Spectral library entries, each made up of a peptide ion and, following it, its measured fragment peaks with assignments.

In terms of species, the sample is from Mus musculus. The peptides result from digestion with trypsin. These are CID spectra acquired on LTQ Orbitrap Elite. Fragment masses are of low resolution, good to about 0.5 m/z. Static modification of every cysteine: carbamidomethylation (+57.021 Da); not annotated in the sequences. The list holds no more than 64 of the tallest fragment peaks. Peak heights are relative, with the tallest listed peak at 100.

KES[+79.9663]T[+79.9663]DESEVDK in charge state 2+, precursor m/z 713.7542
BEGIN PEAKS
262.13   1 "y2"
327.12   2 "b3-H3PO4"
361.17   2 "y3"
470.24   1
577.28   3 "y5"
578.29   1 "y5 iso1"
606.90   3
607.93   1
615.97   31
616.75   5
623.23   1 "b5-H3PO4"
646.83   3
647.92   1
656.02   16
656.79   5
660.41   2
664.87   100 "prec-H3PO4++"
665.75   15
675.18   1
680.37   2
681.13   8
681.80   3
688.19   3 "y6-H2O"
689.54   1
695.60   3
696.32   5
697.30   1
703.88   3
704.90   15 "prec-H2O++"
705.99   2
752.23   1 "b6-H3PO4"
821.30   3 "y7"
822.31   1 "y7 iso1"
850.22   3 "b6"
1002.29   3 "y8"
1066.27   1 "b8"
1067.28   1 "b9-H3PO4"
1071.30   2 "y9-H3PO4"
1165.18   2
1169.29   2
1280.35   2
1281.29   1
END PEAKS
ID confidence: 99%